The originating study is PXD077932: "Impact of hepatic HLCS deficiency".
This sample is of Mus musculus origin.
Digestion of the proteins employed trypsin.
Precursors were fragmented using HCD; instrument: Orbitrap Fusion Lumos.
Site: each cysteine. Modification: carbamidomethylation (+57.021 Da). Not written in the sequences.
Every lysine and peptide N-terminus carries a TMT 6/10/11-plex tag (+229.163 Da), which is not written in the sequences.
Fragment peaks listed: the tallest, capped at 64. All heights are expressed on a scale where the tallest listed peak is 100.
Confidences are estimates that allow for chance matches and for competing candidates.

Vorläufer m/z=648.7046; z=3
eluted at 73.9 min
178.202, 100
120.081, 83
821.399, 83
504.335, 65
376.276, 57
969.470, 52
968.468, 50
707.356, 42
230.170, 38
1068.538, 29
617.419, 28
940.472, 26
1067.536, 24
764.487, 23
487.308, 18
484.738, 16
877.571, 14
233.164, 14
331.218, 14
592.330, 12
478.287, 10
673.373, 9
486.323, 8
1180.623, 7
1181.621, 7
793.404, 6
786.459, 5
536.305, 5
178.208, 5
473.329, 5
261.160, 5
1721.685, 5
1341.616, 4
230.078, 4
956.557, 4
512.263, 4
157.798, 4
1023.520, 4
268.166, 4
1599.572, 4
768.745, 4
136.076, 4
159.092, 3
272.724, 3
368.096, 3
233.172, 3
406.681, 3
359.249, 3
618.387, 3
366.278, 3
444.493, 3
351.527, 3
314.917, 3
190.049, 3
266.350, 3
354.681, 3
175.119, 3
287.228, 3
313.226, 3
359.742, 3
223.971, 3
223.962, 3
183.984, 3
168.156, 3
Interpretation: TFNDNFVLFLQK (confidence 0.99)
Modifications: only the fixed ones
Theoretical neutral mass: 1943.0922 Da
Bonds covered: 11 of 11
Ion assignments:
178.202, 100 = ?
120.081, 83 = immonium F
821.399, 83 = b5
504.335, 65 = y2
376.276, 57 = y1
969.470, 52 = b6 M+1
968.468, 50 = b6
707.356, 42 = b4
230.170, 38 = whole tag
1068.538, 29 = b7 M+1
617.419, 28 = y3
940.472, 26 = a6
1067.536, 24 = b7
764.487, 23 = y4
487.308, 18 = y2-NH3
484.738, 16 = ?
877.571, 14 = y5
233.164, 14 = internal LF-CO
331.218, 14 = b1
592.330, 12 = b3
478.287, 10 = b2
673.373, 9 = ?
486.323, 8 = y2-H2O
1180.623, 7 = b8
1181.621, 7 = b8 M+1
793.404, 6 = a5
786.459, 5 = ?
536.305, 5 = ?
178.208, 5 = ?
473.329, 5 = ?
261.160, 5 = internal LF
1721.685, 5 = ?
1341.616, 4 = ?
230.078, 4 = internal ND
956.557, 4 = ?
512.263, 4 = ?
157.798, 4 = ?
1023.520, 4 = ?
268.166, 4 = ?
1599.572, 4 = ?
768.745, 4 = ?
136.076, 4 = ?
159.092, 3 = ?
272.724, 3 = ?
368.096, 3 = ?
233.172, 3 = ?
406.681, 3 = ?
359.249, 3 = y1-NH3
618.387, 3 = ?
366.278, 3 = ?
444.493, 3 = ?
351.527, 3 = ?
314.917, 3 = ?
190.049, 3 = ?
266.350, 3 = ?
354.681, 3 = ?
175.119, 3 = ?
287.228, 3 = ?
313.226, 3 = ?
359.742, 3 = ?
223.971, 3 = ?
223.962, 3 = ?
183.984, 3 = ?
168.156, 3 = ?